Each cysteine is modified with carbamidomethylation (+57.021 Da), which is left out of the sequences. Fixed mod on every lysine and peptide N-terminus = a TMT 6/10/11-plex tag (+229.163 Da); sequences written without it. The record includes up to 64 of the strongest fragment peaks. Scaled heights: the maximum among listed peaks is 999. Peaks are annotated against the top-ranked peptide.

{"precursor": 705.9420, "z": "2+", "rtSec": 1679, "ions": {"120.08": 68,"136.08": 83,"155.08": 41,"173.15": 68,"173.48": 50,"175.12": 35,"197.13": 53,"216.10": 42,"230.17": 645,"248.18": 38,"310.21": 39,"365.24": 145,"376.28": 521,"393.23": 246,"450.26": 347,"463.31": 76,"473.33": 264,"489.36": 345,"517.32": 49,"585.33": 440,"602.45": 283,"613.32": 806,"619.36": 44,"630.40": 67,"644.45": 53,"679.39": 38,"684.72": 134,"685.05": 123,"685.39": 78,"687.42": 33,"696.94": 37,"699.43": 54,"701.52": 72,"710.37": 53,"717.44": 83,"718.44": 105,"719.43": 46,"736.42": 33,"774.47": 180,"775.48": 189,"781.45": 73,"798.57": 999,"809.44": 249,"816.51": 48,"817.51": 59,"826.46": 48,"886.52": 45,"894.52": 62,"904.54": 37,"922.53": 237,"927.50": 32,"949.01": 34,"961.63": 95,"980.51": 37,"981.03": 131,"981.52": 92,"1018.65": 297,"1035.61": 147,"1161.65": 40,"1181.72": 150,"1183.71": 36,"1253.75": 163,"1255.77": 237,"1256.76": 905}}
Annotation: y1 +K (376.28); y2 +L (489.36); y3 +I (602.45); y5 +PV (798.57); y6 +Y (961.63); y7 +G (1018.65); b1 +Y (393.23); b2 +G (450.26); b3 +Y (613.32); b4 +P (710.37); b5 +V (809.44); b6 +I (922.53); b7 +L (1035.61); a1 (365.24); a3 (585.33); a5 (781.45); parent-H2O^2 (696.94); internal PV (197.13); internal PVI (310.21); imm. Y (136.08); intact tag (230.17)
Potential peptides: {"YGYPVILK": "very high"}
Molecular formula: C64[13C]8H113N11[15N]2O15; Precursor error: +0.4 ppm; Matched intensity: 59%; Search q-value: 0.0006; From protein: Uncharacterized protein (CHLRE_06g258700v5, A0A2K3DMK8); Position in protein: 91-98; Taxon: Chlamydomonas reinhardtii; Precursor neutral mass: 1409.869 Da

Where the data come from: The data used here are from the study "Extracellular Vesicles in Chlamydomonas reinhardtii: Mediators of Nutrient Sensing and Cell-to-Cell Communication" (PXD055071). Origin (species): Chlamydomonas reinhardtii. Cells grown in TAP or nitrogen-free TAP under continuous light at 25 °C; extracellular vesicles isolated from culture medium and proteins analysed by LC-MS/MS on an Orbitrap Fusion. Digested with trypsin. Tandem mass spectra were obtained on Orbitrap Fusion by means of HCD fragmentation.